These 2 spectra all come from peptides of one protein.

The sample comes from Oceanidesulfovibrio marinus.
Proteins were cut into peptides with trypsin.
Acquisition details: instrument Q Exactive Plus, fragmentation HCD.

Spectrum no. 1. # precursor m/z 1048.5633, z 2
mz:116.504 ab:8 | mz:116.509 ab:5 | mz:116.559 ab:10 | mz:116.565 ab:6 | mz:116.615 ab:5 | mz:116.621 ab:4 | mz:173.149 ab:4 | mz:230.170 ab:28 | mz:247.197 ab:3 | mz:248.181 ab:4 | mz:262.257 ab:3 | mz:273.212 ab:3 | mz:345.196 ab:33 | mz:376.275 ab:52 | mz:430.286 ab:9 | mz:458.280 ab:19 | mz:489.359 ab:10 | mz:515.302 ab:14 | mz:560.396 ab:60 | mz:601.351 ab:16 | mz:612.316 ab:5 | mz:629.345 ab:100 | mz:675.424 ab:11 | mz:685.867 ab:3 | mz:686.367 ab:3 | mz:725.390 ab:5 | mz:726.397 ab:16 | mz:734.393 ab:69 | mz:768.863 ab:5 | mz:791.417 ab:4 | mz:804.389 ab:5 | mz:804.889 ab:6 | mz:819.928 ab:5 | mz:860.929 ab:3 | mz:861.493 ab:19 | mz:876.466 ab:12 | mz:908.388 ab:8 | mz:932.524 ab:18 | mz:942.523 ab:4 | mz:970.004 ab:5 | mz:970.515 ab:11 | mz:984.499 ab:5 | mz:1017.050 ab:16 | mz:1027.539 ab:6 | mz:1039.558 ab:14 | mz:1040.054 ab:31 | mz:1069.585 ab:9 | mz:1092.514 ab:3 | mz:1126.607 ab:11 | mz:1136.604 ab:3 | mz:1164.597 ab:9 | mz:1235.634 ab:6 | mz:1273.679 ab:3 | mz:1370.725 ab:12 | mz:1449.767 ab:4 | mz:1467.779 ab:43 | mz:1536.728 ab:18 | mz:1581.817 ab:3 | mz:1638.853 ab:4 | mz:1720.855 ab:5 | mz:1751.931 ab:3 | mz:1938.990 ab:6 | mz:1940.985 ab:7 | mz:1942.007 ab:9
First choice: (tmt)-DIGNPPFGHAGEDAIK(tmt)
Estimated probability: 99%
Other possibilities: none
Labelled peaks:
- y1, 376.275
- y2, 489.359
- y3, 560.396
- y4, 675.424
- y6, 861.493
- y7, 932.524
- y8, 1069.585
- y9, 1126.607
- y10, 1273.679
- y11, 1370.725
- y11++, 685.867
- y12, 1467.779
- y12++, 734.393
- y13, 1581.817
- y13++, 791.417
- y14, 1638.853
- y14++, 819.928
- y15, 1751.931
- y15++, 876.466
- b1, 345.196
- b2, 458.280
- b3, 515.302
- b4, 629.345
- b5, 726.397
- b7, 970.515
- b8, 1027.539
- b9, 1164.597
- b10, 1235.634
- b13, 1536.728
- b13++, 768.863
- b14++, 804.389
- b15, 1720.855
- b15++, 860.929
- y12-H2O, 1449.767
- y12-H2O++, 725.390
- b4-NH3, 612.316
- a2, 430.286
- a4, 601.351
- a7, 942.523
- a9, 1136.604
- prec-H2O++, 1039.558
- prec-NH3++, 1040.054
- whole tag, 230.170
- y11++ 13C, 686.367
- b14++ 13C, 804.889

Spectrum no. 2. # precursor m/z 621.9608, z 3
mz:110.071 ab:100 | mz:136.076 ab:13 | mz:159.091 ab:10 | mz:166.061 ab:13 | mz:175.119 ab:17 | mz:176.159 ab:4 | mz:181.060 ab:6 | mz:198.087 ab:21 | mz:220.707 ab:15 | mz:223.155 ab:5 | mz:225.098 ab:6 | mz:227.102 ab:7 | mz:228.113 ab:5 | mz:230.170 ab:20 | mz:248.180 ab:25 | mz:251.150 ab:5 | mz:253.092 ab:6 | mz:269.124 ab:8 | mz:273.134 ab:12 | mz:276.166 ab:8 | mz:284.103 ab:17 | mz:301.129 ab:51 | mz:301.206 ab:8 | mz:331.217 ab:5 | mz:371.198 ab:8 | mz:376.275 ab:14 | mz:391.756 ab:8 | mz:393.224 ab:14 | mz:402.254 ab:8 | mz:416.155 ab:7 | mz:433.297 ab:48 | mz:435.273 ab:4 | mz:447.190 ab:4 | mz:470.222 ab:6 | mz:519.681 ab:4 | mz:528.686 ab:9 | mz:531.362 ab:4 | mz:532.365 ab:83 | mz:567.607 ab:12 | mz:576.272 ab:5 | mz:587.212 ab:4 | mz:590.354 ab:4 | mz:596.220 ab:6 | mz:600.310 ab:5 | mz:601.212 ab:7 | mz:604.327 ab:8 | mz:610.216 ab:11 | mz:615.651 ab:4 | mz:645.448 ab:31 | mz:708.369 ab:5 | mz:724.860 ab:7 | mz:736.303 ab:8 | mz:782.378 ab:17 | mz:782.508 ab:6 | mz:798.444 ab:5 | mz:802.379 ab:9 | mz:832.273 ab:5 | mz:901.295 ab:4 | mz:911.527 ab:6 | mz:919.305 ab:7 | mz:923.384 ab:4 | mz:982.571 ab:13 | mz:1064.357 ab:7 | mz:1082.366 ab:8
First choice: YHDGDDEYSHIVGK(tmt)
Estimated probability: 99%
Other possibilities: none
Labelled peaks:
- y1, 376.275
- y2, 433.297
- y3, 532.365
- y4, 645.448
- y5, 782.508
- y5++, 391.756
- y6++, 435.273
- y11++, 724.860
- y12++, 782.378
- y13+++, 567.607
- b2, 301.129
- b3, 416.155
- b7, 832.273
- b9, 1082.366
- b10++, 610.216
- b9-H2O, 1064.357
- b10-H2O++, 601.212
- a2, 273.134
- internal-HI-CO, 223.155
- internal-SH, 225.098
- internal-HI, 251.150
- internal-HD, 253.092
- Imm-H, 110.071
- Imm-Y, 136.076
- whole tag, 230.170

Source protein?
Deoxyguanosinetriphosphate triphosphohydrolase (E8L03_12505, A0ABX6NGE6).

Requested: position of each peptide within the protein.
DIGNPPFGHAGEDAIK (123-138), YHDGDDEYSHIVGK (285-298).

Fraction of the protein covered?
6%, that is 30 of 463 residues.